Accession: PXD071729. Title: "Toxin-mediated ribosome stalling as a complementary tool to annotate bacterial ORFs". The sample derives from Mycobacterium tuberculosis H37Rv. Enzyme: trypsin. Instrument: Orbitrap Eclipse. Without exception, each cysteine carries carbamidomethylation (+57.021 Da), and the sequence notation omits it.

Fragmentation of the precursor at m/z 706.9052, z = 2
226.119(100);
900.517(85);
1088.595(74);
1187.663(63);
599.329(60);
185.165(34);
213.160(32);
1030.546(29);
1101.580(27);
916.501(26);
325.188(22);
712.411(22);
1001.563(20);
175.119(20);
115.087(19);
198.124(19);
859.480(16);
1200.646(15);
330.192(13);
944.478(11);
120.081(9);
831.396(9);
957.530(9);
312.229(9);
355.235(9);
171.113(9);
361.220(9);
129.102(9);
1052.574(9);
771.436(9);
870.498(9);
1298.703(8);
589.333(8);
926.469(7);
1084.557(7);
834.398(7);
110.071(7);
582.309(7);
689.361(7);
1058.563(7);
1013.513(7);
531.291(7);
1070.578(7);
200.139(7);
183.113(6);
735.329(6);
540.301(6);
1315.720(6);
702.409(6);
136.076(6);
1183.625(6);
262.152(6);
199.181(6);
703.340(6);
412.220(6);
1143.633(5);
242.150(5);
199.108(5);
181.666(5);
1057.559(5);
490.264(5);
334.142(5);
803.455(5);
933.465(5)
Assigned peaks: 120.08 [imm. F], 175.12 [y1], 185.17 [a2], 213.16 [b2], 312.23 [b3], 599.33 [y6], 712.41 [y7], 859.48 [y8], 916.50 [y9], 1013.51 [y10-NH3], 1030.55 [y10], 1084.56 [y11-NH3], 1101.58 [y11], 1183.63 [y12-NH3], 1200.65 [y12]
Matches:
- LVVANGFLPAAQGR: secure, 99%
PTMs: none | Molecular formula: C64H105N19O17 | Calculated mass: 1411.7936 Da | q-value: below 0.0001 | Species: Mycobacterium tuberculosis | Measured neutral mass: 1411.796 Da
Further peaks fit a co-eluting peptide: LLQLLQGDTTPGR [z=2] - 355.24 [b3], 531.29 [y5], 703.34 [y7], 831.40 [y8], 944.48 [y9], 1057.56 [y10], 1298.70 [y12]